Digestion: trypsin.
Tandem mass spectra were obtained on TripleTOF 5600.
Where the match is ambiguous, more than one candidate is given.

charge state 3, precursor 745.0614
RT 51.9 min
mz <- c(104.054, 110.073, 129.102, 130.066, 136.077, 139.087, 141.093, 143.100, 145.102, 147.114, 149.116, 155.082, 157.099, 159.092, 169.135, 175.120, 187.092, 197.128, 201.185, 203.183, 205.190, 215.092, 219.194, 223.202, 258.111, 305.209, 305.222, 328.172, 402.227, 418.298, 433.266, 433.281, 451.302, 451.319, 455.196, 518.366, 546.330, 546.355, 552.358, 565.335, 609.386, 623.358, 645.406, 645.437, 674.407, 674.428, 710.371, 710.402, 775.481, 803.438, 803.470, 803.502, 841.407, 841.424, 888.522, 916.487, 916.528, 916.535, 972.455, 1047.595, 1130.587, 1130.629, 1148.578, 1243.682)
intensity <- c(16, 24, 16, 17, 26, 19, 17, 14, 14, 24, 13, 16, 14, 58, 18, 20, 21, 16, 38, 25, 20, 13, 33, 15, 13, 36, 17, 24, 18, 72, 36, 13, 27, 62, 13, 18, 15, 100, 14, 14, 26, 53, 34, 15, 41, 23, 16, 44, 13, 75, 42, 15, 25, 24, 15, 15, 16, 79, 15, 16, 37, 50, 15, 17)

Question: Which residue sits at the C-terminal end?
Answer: It is lysine (K).

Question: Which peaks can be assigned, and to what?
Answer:
451.319,y1 +K(itraq8)
623.358,y3 +GD
710.402,y4 +S
841.424,y5 +M
418.298,b1 +(itraq8)-L
546.355,b2 +Q
674.407,b3 +Q
803.470,b4 +E
916.535,b5 +L
1047.595,b6 +M
1130.629,b7-H2O
1243.682,b8-H2O
518.366,a2
104.054,immonium M

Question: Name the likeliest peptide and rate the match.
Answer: (itraq8)-LQQELMTLMMSGDK(itraq8) (confidence 99%)

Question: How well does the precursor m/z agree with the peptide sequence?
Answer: Calc. m/z 745.0665, error -6.9 ppm.

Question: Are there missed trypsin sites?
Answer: It has none.